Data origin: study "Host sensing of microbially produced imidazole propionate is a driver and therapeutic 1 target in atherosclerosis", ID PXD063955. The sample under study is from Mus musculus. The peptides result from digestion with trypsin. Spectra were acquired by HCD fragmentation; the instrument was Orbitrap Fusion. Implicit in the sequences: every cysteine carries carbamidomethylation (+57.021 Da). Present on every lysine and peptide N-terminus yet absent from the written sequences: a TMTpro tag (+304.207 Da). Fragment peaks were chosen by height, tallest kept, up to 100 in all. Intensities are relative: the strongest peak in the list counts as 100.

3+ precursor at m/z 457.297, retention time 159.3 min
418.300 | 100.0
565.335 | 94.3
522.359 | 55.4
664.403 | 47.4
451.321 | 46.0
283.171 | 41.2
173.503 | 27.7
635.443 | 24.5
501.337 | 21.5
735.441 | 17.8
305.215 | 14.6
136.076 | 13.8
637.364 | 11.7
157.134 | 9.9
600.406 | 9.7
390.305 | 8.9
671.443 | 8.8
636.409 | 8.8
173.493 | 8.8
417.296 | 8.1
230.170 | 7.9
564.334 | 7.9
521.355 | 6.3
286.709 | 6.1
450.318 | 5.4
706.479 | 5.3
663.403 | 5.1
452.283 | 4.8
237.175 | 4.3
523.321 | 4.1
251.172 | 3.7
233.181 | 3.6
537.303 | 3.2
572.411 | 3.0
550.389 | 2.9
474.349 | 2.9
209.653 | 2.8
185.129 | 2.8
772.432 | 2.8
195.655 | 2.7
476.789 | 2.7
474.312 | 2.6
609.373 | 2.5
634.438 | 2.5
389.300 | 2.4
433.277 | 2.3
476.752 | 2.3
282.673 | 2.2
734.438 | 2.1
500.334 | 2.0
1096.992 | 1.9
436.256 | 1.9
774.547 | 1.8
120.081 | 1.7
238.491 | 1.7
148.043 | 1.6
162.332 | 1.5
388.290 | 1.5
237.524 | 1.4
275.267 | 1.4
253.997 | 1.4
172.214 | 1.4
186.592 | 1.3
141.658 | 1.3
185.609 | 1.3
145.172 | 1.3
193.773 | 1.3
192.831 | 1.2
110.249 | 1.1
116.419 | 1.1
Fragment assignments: 451.321 (y_1 +K); 522.359 (y_2 +A); 635.443 (y_3 +L); 706.479 (y_4 +A); 418.300 (b_1 +L); 565.335 (b_2 +M(ox)); 664.403 (b_3 +V); 735.441 (b_4 +A); 501.337 (b_2-CH4SO); 600.406 (b_3-CH4SO); 671.443 (b_4-CH4SO); 390.305 (a_1); 636.409 (a_3); 157.134 (int AL-CO); 185.129 (int AL); 305.215 (intact tag)
Sequences that fit:
- LM(ox)VALAK (99%)
Mods: oxidation on M2
Matched intensity: 66%
Species: Mus musculus
Neutral mass: 1368.869 Da